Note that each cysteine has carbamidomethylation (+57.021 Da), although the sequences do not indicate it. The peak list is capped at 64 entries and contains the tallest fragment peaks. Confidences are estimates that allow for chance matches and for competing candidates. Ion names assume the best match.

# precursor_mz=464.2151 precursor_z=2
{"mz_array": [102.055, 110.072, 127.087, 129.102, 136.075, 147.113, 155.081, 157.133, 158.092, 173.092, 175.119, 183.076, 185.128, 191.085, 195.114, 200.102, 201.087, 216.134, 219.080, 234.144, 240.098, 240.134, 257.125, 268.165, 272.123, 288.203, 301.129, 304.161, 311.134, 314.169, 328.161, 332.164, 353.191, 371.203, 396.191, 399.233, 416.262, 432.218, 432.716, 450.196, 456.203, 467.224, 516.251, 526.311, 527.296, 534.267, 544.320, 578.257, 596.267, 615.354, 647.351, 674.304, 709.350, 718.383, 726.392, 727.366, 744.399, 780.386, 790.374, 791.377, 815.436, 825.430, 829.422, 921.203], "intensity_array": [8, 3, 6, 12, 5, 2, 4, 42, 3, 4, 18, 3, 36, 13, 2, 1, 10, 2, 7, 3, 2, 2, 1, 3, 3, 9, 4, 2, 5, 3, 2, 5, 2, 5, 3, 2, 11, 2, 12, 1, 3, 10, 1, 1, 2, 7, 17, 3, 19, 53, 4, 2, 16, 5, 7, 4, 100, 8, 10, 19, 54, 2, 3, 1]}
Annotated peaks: 175.119: y1, 304.161: y2, 467.224: y3, 596.267: y4, 709.350: y5, 780.386: y6, 219.080: b2, 332.164: b3, 158.092: y1-NH3, 450.196: y3-NH3, 578.257: y4-H2O, 155.081: b2-CH4SO, 268.165: b3-CH4SO, 191.085: a2, 432.218: precursor-CH4SO++, 102.055: imm. E, 136.075: imm. Y
Candidates, best first:
1) M(+15.99)AIEYER (very strong)
Chemical formula: C39H62N10O14S
Calculated monoisotopic mass: 926.4168 Da
Error: -1.2 ppm
Matched intensity: 21%
Observed mass: 926.416 Da
Looks chimeric with: LAEAQQLR, charge 2, m/z 464.76; its peaks: 185.128: b2, 288.203: y2, 314.169: b3, 416.262: y3, 544.320: y4, 615.354: y5, 744.399: y6, 815.436: y7

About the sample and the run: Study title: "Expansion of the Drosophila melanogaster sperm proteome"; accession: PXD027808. Sample species: Drosophila melanogaster. Sperm in LDS buffer with reducing agent, 1D SDS-PAGE, in-gel trypsin digestion; nano C18 EASY-spray column, 120 min acetonitrile gradient; Q Exactive, data-dependent Top 20 MS/MS. Sample details: strain: w1118; material: sperm from seminal vesicles; time: 7 days old; medium: cornmeal medium. The digest was prepared with trypsin. The instrument was Q Exactive.